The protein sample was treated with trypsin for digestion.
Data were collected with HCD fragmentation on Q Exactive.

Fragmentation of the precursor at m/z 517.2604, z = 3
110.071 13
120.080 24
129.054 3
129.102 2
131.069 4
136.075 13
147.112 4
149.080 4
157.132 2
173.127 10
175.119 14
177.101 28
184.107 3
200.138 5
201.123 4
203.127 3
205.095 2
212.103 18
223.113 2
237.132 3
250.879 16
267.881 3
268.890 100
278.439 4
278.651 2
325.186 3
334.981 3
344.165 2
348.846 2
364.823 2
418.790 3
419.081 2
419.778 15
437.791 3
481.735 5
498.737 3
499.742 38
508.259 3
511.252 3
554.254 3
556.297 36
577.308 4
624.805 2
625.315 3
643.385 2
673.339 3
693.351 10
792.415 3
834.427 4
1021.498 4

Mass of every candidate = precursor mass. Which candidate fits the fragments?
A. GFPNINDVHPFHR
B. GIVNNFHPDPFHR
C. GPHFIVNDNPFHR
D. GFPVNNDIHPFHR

It's A: GFPNINDVHPFHR. b and y ions that find a matching peak: 10 for A, 3 for B, 4 for C and 7 for D.

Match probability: 99%
Peak annotations: 175.119: y(1), 556.297: y(4), 278.651: y(4)^2+, 693.351: y(5), 792.415: y(6), 1021.498: y(8), 511.252: y(8)^2+, 624.805: y(10)^2+, 673.339: y(11)^2+, 205.095: b(2), 625.315: b(6)-H2O, 177.101: a(2), 325.186: int PNI, 554.254: int PNIND, 110.071: imm H, 120.080: imm F